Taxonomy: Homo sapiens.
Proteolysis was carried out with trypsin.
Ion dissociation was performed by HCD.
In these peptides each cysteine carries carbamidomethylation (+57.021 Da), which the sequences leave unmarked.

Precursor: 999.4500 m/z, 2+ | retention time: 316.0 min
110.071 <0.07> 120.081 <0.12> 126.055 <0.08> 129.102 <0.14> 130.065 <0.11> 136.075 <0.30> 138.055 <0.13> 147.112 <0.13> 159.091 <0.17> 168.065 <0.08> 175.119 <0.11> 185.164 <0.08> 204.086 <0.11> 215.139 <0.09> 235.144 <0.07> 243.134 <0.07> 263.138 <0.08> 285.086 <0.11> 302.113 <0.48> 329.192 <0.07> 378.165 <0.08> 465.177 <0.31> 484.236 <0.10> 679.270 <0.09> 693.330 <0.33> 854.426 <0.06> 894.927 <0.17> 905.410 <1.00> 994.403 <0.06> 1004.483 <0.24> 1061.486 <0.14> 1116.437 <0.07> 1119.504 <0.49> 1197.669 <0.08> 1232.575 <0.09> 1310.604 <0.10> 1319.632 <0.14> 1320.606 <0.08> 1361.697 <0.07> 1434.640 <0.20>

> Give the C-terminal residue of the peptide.
Arginine (R).

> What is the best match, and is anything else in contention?
WDYVDSIDVPDSYNGPR [very strong]

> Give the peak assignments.
imm(Y) = 136.08, imm(W) = 159.09, y1 = 175.12, internal YV-CO = 235.14, internal YV = 263.14, b2 = 302.11, y3 = 329.19, internal DYV = 378.17, b3 = 465.18, b5 = 679.27, y6 = 693.33, y8 = 905.41, b8 = 994.40, y9 = 1004.48, y10 = 1119.50, y11 = 1232.58, y12 = 1319.63, y13 = 1434.64

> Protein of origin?
Serine/threonine-protein phosphatase with EF-hands 1 (PPEF1, O14829), residues 95 to 111.

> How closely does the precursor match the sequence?
The theoretical value, m/z 999.4474, yields a relative error of +2.6 ppm.

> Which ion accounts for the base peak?
Peak at m/z 905.410, assigned y8: the last 8 residues (PDSYNGPR), charge 1+.

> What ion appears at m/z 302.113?
You are looking at b2 at m/z 302.113, which corresponds to the first 2 residues (WD), charge 1+.